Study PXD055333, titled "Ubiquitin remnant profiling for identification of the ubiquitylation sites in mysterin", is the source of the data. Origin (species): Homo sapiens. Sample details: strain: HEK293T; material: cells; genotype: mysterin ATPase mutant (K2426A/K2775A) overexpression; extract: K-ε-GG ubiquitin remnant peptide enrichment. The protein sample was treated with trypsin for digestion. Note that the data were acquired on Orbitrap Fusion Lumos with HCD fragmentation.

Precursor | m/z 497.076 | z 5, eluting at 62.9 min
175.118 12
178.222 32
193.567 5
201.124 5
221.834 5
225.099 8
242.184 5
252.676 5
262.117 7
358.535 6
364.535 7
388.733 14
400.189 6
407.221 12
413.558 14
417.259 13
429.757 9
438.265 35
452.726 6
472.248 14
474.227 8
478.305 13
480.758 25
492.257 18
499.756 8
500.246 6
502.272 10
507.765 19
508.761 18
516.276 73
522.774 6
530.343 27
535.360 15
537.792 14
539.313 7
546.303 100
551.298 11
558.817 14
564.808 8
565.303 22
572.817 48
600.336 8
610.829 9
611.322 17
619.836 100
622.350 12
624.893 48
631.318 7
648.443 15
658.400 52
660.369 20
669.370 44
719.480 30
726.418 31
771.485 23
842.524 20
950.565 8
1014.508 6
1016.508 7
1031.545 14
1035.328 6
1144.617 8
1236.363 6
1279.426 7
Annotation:
- y1, 175.118
- y4, 492.257
- y6^2, 388.733
- y7^2, 438.265
- y9^2, 546.303
- y9^3, 364.535
- y10^2, 619.836
- y10^3, 413.558
- y11^2, 669.370
- b7^2, 407.221
- b8^2, 480.758
- b9, 1031.545
- b9^2, 516.276
- b10, 1144.617
- b10^2, 572.817
- b11^2, 622.350
- y7-NH3^2, 429.757
- y9-NH3^2, 537.792
- y10-H2O^2, 610.829
- y10-NH3^2, 611.322
- y11-H2O^2, 660.369
- b8-NH3^2, 472.248
- b9-NH3, 1014.508
- b9-NH3^2, 507.765
- int(FN), 262.117
ID: KKGTHFNFAIVFTDVKRPGYR
ID confidence: near certain
Could also be: none
Chemical formula: C116H177N33O28; Calculated monoisotopic mass: 2480.3441 Da; Backbone bonds with an ion: 10 of 20; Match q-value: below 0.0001; Protein match: Histone deacetylase complex subunit SAP18 (SAP18, O00422); Residues: 82-102; Precursor neutral mass: 2480.344 Da